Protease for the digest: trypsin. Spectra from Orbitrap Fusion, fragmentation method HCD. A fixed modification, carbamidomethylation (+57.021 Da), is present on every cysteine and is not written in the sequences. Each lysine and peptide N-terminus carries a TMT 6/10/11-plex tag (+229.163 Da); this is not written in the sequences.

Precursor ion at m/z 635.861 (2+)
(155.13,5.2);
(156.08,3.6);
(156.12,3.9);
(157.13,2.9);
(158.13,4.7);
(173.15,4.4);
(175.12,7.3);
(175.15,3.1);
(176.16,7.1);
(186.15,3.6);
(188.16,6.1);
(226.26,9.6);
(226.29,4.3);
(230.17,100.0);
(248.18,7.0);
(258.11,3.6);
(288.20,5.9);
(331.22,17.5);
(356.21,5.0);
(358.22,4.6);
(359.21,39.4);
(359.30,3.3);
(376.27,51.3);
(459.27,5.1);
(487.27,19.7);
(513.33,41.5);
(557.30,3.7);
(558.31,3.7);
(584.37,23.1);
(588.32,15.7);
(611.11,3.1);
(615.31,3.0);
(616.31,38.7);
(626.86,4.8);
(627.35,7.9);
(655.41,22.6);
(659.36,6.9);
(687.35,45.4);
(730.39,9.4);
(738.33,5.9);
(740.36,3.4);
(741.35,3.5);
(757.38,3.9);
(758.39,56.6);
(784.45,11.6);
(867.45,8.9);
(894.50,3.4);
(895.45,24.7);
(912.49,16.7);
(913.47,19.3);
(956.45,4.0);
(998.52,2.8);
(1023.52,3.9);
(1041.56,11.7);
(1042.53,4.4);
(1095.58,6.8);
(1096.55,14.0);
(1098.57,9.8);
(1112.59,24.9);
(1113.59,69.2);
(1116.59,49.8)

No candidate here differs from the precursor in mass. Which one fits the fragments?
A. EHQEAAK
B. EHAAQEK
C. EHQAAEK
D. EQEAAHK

EQEAAHK, labeled D.

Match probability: 0.99
Identified fragments: 230.17 = cleaved tag, 758.39 = b5, 376.27 = y1, 687.35 = b4, 513.33 = y2, 359.21 = b1, 616.31 = b3, 895.45 = b6, 584.37 = y3, 655.41 = y4, 487.27 = b2, 331.22 = a1, 588.32 = a3, 784.45 = y5, 730.39 = a5, 867.45 = a6, 627.35 = precursor-NH3(2+), 659.36 = a4, 459.27 = a2, 626.86 = precursor-H2O(2+), 258.11 = internal QE, 894.50 = y6-H2O